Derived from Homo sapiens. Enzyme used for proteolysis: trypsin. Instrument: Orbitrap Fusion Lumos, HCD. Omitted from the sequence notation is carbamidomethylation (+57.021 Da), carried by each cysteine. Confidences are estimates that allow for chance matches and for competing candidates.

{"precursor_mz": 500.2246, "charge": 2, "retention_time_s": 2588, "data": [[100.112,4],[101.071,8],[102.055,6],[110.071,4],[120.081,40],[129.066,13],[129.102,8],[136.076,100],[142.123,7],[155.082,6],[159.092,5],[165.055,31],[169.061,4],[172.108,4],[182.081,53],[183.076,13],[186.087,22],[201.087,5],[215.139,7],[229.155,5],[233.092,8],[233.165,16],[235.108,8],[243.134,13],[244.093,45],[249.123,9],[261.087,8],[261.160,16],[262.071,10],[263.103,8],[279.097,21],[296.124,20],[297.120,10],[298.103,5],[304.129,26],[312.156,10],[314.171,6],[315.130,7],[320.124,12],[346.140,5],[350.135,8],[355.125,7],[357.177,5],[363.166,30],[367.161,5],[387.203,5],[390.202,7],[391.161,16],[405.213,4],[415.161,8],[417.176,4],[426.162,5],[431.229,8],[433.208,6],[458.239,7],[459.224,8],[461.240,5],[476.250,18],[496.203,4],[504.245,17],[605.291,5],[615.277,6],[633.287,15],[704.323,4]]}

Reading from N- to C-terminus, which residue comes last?
That is tyrosine (Y).

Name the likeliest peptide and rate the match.
AGDFLEANY
Certainty: 0.99
Could also be: none close

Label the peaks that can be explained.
{"a2+": 101.071, "imm. E": 102.055, "imm. F": 120.081, "b2+": 129.066, "imm. Y": 136.076, "y1+": 182.081, "internal EA-H2O": 183.076, "internal AN": 186.087, "internal EA": 201.087, "internal LE-CO": 215.139, "internal FL-CO": 233.165, "internal DF-CO": 235.108, "internal LE": 243.134, "b3+": 244.093, "internal FL": 261.160, "internal DF": 263.103, "y2-NH3+": 279.097, "y2+": 296.124, "internal EAN-H2O": 297.120, "internal LEA": 314.171, "internal EAN": 315.130, "internal GDF": 320.124, "y3-NH3+": 350.135, "a4+": 363.166, "y3+": 367.161, "internal FLE": 390.202, "b4+": 391.161, "internal GDFL": 433.208, "internal FLEA": 461.240, "a5+": 476.250, "y4+": 496.203, "b5+": 504.245, "a6+": 605.291, "b6-H2O+": 615.277, "b6+": 633.287, "b7+": 704.323}

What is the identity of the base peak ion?
Peak m/z 136.076 -> imm. Y: the immonium ion of tyrosine.

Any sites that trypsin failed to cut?
No site was missed.

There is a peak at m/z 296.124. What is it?
m/z 296.124 corresponds to y2+, i.e. the last 2 residues (NY), charge 1+.